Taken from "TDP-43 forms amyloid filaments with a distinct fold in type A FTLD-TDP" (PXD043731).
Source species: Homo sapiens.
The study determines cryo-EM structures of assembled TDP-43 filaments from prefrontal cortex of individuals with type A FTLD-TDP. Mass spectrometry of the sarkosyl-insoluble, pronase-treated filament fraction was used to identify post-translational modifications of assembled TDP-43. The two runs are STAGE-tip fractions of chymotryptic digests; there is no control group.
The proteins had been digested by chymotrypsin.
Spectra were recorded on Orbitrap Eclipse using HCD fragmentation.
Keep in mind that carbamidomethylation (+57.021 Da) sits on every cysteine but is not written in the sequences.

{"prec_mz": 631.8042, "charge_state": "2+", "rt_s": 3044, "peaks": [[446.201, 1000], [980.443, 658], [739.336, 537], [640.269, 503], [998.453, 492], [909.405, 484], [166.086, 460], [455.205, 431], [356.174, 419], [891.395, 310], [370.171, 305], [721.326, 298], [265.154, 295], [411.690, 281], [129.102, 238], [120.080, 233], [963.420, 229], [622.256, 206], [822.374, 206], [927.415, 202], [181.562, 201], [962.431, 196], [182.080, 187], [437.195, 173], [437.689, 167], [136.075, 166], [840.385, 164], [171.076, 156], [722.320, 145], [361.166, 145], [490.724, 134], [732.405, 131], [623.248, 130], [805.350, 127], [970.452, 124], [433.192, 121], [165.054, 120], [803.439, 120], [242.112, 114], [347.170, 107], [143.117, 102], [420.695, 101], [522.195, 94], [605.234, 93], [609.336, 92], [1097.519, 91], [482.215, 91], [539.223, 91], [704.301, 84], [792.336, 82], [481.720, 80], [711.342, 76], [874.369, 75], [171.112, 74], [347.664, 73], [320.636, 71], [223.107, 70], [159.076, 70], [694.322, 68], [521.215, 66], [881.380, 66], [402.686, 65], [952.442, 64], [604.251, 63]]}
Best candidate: QGHTDTVTSAVF
Match probability: 99%
Modified residues: none
Elemental formula: C54H83N15O20
Calculated mass: 1261.5939 Da
Error: -0.0 ppm
Explained intensity: 55%
Source protein: WD repeat-containing protein 37 (WDR37, Q9Y2I8)
Position in protein: 364-375
Precursor neutral mass: 1261.594 Da
Order not shown by the fragments: Q1-D5
Ions assigned:
| m/z | ion |
|---|---|
| 120.08 | imm F |
| 143.12 | internal AV-CO |
| 159.08 | internal SA |
| 166.09 | y1 |
| 171.11 | internal AV |
| 265.15 | y2 |
| 320.64 | b6++ |
| 361.17 | b7-H2O++ |
| 370.17 | b7++ |
| 411.69 | b8-H2O++ |
| 420.70 | b8++ |
| 455.21 | b9-H2O++ |
| 490.72 | b10-H2O++ |
| 521.22 | b5-H2O |
| 522.20 | b5-NH3 |
| 539.22 | b5 |
| 622.26 | b6-H2O |
| 640.27 | b6 |
| 711.34 | a7 |
| 721.33 | b7-H2O |
| 739.34 | b7 |
| 822.37 | b8-H2O |
| 840.39 | b8 |
| 909.41 | b9-H2O |
| 927.42 | b9 |
| 970.45 | a10 |
| 980.44 | b10-H2O |
| 998.45 | b10 |
| 1097.52 | b11 |